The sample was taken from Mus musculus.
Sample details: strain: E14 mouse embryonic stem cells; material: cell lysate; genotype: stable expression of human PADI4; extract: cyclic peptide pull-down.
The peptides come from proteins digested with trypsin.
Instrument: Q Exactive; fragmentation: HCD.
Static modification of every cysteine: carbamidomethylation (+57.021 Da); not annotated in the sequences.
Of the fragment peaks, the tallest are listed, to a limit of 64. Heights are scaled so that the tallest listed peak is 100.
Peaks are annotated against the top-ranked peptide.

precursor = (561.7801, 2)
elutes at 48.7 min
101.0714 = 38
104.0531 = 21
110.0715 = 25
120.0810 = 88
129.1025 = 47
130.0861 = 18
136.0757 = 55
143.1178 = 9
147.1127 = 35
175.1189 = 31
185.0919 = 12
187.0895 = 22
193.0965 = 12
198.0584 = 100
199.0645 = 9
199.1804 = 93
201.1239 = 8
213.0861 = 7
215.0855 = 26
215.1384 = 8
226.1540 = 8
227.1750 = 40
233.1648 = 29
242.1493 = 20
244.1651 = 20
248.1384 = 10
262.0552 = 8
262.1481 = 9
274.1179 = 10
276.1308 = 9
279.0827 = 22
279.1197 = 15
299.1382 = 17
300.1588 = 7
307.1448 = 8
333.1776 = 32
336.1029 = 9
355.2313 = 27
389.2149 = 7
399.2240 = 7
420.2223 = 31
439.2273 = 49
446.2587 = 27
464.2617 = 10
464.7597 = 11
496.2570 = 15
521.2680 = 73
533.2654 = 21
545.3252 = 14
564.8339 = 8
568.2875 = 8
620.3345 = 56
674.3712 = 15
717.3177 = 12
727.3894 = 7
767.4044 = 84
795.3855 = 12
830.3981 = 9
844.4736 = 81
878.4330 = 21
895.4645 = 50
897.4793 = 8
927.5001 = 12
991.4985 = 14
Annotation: 147.1127 (y1+), 333.1776 (y3+), 446.2587 (y4+), 545.3252 (y5+), 674.3712 (y6+), 844.4736 (y8+), 991.4985 (y9+), 496.2570 (y9++), 279.0827 (b2+), 336.1029 (b3+), 129.1025 (y1-H2O+), 130.0861 (y1-NH3+), 464.2617 (y9-CH4SO++), 215.0855 (b2-CH4SO+), 104.0531 (immonium M), 464.7597 (y9-CH4SO++ isotope)
Sequence: MM[+15.9949]GLEVLGEK
ID confidence: confident
Molecular formula: C47H83N11O16S2
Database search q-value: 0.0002
Protein: RNA cytosine C(5)-methyltransferase NSUN2 (Nsun2, Q1HFZ0)
Order not fixed by the main ion series: G8-E9
Probable co-eluting peptide: LLQFVTGTSR (2+, m/z 561.32): 175.1189 (y1+), 227.1750 (b2+), 262.1481 (y2+), 355.2313 (b3+), 521.2680 (y5+), 620.3345 (y6+), 767.4044 (y7+), 895.4645 (y8+)